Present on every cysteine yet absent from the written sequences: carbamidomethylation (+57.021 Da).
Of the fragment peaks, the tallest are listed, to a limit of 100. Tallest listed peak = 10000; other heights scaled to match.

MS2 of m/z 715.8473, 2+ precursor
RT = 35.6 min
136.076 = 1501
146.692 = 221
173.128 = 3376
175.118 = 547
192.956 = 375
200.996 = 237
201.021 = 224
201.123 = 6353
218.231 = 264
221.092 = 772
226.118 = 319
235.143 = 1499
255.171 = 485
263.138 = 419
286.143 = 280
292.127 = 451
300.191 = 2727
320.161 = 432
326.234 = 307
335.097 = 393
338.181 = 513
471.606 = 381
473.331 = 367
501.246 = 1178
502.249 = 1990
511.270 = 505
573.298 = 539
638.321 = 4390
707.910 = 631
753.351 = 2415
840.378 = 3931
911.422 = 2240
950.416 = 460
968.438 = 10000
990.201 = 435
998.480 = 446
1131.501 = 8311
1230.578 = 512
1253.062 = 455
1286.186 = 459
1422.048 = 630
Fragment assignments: 175.118 = y1 +R | 338.181 = y2 +Y | 638.321 = y5 +SNV | 753.351 = y6 +D | 840.378 = y7 +S | 911.422 = y8 +A | 968.438 = y9 +G | 1131.501 = y10 +Y | 1230.578 = y11 +V | 201.123 = b2 +SL | 300.191 = b3 +V | 573.298 = b6-H2O | 173.128 = a2 | 221.092 = internal-YG | 235.143 = internal-VY-CO | 263.138 = internal-VY | 292.127 = internal-YGA | 320.161 = internal-VYG | 136.076 = immonium Y
Proposed sequence: SLVYGASDSNVYR
Probability: 0.99
Modified residues: none
Chemical formula: C62H95N17O22
Calculated mass: 1429.6838 Da
Intensity explained: 82%
Bond coverage: 9 of 12
Taxon: Homo sapiens
Precursor neutral mass: 1429.680 Da
Stretches of unproven order: S1-L2, S9-V11

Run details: Organism: Homo sapiens. Fragmentation type: HCD.